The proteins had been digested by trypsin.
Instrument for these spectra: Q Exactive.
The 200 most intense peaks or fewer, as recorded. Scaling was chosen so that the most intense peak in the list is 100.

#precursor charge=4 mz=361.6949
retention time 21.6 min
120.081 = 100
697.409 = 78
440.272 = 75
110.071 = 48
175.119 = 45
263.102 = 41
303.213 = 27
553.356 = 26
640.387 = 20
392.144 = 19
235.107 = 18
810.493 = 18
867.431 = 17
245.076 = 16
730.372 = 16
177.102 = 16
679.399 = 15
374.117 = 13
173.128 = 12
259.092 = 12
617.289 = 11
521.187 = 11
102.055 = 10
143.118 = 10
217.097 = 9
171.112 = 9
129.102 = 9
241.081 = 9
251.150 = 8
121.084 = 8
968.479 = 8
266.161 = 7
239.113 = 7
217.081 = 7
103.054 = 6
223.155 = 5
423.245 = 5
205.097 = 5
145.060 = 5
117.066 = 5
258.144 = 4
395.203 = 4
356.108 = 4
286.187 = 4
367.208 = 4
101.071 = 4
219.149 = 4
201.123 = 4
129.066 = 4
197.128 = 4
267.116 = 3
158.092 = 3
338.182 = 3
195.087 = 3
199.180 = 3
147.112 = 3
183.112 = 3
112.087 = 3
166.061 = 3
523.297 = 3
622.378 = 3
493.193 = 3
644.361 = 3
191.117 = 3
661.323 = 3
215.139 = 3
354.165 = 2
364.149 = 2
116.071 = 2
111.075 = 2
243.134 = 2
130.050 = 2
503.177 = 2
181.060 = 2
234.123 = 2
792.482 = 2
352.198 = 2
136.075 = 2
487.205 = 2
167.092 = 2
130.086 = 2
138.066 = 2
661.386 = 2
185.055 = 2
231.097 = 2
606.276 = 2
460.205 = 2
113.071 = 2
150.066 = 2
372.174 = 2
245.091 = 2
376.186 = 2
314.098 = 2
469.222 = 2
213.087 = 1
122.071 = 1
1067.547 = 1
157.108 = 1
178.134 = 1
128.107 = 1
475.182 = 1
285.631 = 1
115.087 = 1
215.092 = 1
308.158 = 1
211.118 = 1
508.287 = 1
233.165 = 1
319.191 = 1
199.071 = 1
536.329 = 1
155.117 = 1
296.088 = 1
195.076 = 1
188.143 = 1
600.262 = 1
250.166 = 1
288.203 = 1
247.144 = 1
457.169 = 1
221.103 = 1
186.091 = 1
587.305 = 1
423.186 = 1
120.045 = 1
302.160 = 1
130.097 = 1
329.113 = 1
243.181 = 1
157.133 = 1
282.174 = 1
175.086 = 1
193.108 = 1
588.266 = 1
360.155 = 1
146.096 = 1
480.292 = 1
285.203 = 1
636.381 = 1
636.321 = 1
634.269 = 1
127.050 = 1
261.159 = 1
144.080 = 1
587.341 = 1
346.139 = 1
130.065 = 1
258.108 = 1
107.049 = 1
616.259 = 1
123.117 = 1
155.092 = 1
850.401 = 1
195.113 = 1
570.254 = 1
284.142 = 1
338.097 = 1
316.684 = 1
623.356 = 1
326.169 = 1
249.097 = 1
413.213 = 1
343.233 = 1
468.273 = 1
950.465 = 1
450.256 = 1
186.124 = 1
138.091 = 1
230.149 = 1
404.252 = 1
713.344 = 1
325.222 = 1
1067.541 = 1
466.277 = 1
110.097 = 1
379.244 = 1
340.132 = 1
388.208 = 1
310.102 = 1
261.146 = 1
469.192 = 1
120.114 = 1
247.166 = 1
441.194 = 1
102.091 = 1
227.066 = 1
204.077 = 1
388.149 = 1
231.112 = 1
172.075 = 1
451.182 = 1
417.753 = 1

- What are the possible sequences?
  FDEELLGSLHKR
Confidence in the match: 99%

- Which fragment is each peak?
  175.119,y1 +R
303.213,y2 +K
440.272,y3 +H
553.356,y4 +L
640.387,y5 +S
697.409,y6 +G
810.493,y7 +L
263.102,b2 +FD
392.144,b3 +E
521.187,b4 +E
634.269,b5 +L
157.108,y1-H2O
158.092,y1-NH3
285.203,y2-H2O
286.187,y2-NH3
423.245,y3-NH3
536.329,y4-NH3
622.378,y5-H2O
623.356,y5-NH3
679.399,y6-H2O
792.482,y7-H2O
245.091,b2-H2O
503.177,b4-H2O
616.259,b5-H2O
235.107,a2
364.149,a3
493.193,a4
606.276,a5
117.066,internal GS-CO
127.050,internal GS-H2O
143.118,internal LG-CO
145.060,internal GS
171.112,internal LG
173.128,internal SL-CO
183.112,internal SL-H2O
201.123,internal SL
215.139,internal EL-CO
217.081,internal DE-CO
223.155,internal LH-CO
227.066,internal DE-H2O
231.097,internal EE-CO
241.081,internal EE-H2O
243.134,internal EL
245.076,internal DE
251.150,internal LH
258.144,internal LGS
259.092,internal EE
266.161,internal HK
338.182,internal SLH
354.165,internal EEL-H2O
356.108,internal DEE-H2O
372.174,internal EEL
374.117,internal DEE
379.244,internal LHK
395.203,internal GSLH
466.277,internal SLHK
487.205,internal DEEL
102.055,E immonium
110.071,H immonium
112.087,R-NH3 immonium
120.081,F immonium
111.075,H immonium iso1
121.084,F immonium iso1